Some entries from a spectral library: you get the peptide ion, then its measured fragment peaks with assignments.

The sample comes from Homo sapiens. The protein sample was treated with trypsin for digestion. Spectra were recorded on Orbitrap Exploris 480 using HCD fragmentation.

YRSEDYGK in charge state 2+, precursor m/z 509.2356
1147.450   5%
941.403   5%
889.368   16%
880.415   15%
871.357   37% = b7
843.362   6% = a7
829.499   5%
814.335   21% = b6
733.347   13%
730.299   5%
730.188   4%
698.298   10% = y6
664.284   5%
662.800   5%
651.273   100% = b5
536.246   9% = b4
500.723   9% = p-NH3++
492.736   4%
491.785   10%
482.224   5% = y4
435.782   5%
432.869   6%
422.992   19%
420.993   10%
404.978   6%
396.790   8%
367.198   52% = y3
303.145   7% = b2-NH3
301.187   15%
285.135   6%
283.190   4%
257.139   6%
248.171   4%
227.300   62%
227.292   49%
204.134   34% = y2
186.124   7% = y2-H2O
184.949   5%
183.327   5%
179.416   4%
175.119   8%
170.607   4%
165.023   5%
155.015   5%
147.113   31% = y1
136.076   30% = Imm-Y
133.923   4%
133.739   4%
133.617   4%
130.086   18% = y1-NH3
130.065   4%
129.102   38% = y1-H2O
128.903   4%
124.400   4%
Reliability: 0.99

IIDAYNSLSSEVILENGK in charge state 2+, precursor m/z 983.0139
1188.646   7% = y11
1075.565   19% = y10
1068.369   4%
1043.117   4%
1013.815   4%
1004.965   4%
996.869   4%
988.529   6% = y9
965.495   5%
961.962   4%
951.412   3%
918.493   8%
777.381   4% = b7
673.387   7% = y6
643.276   4%
608.314   4%
560.306   8% = y5
557.368   4%
539.386   3%
488.155   3%
466.228   3%
463.220   6% = internal-IDAY
447.220   8% = y4
413.240   5% = b4
363.464   4%
355.211   3%
342.202   16% = b3
318.178   6% = y3
277.715   3%
274.283   3%
227.301   64%
227.293   100%
227.176   4% = b2
226.599   3%
212.072   4%
199.180   7% = a2
197.409   3%
195.860   3%
186.139   4%
182.516   4%
168.065   5%
160.044   3%
138.055   4%
124.111   3%
Reliability: 0.99

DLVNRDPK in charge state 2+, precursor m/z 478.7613
728.405   6% = y6
713.357   100% = b6
696.330   2% = b6-NH3
641.373   9%
629.336   4% = y5
598.330   11% = b5
526.346   1%
485.247   10% = internal-VNRD
421.248   1% = y7++
386.178   5% = internal-NRD
369.152   1%
340.150   2%
244.165   76% = y2
229.118   5% = b2
227.295   6%
227.139   1% = y2-NH3
226.155   10% = y2-H2O
225.123   1%
215.139   6%
209.128   2%
201.123   12% = a2
197.128   4%
147.113   10% = y1
136.076   1%
130.086   2% = y1-NH3
129.102   9% = y1-H2O
Reliability: 0.99